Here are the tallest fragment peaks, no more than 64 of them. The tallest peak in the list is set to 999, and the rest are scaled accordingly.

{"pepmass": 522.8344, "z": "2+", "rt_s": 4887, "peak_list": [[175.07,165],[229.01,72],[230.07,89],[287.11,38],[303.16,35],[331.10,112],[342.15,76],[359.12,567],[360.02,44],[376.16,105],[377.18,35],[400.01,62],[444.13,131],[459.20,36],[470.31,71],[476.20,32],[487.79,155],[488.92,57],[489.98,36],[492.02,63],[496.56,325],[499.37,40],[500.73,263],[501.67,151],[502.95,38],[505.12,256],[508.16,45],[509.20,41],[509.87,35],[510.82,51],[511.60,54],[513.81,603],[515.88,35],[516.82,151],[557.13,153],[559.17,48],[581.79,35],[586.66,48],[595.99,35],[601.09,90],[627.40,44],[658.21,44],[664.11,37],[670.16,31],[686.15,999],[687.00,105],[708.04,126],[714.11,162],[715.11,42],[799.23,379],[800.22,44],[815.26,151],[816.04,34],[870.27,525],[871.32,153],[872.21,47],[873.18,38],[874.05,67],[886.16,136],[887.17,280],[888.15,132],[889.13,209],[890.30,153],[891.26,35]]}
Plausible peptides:
- (+229.16)-TILELAR [95%]
Monoisotopic mass: 1043.6542 Da | Mass error: +0.1 ppm | Explained intensity: 54% | Backbone bonds with an ion: 6 of 6 | Precursor neutral mass: 1043.654 Da
Peak annotations: b4 = 686.15; precursor-H2O²⁺ = 513.81; y3 = 359.12; b6 = 870.27; b5 = 799.23; y1 = 175.07; y6 = 714.11; y4 = 487.79; b3 = 557.13; b6 M+1 = 871.32; b2 = 444.13; b1 = 331.10; b4 M+1 = 687.00; y5 = 601.09; y4 M+1 = 488.92; b5 M+1 = 800.22; y3 M+1 = 360.02; a4 = 658.21; y6 M+1 = 715.11

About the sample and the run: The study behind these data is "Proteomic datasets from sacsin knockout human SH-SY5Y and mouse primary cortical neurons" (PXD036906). This sample is of Mus musculus origin. The protein sample was treated with trypsin for digestion. Fragment ions were generated by CID. Fragment m/z values are accurate only to about 0.5.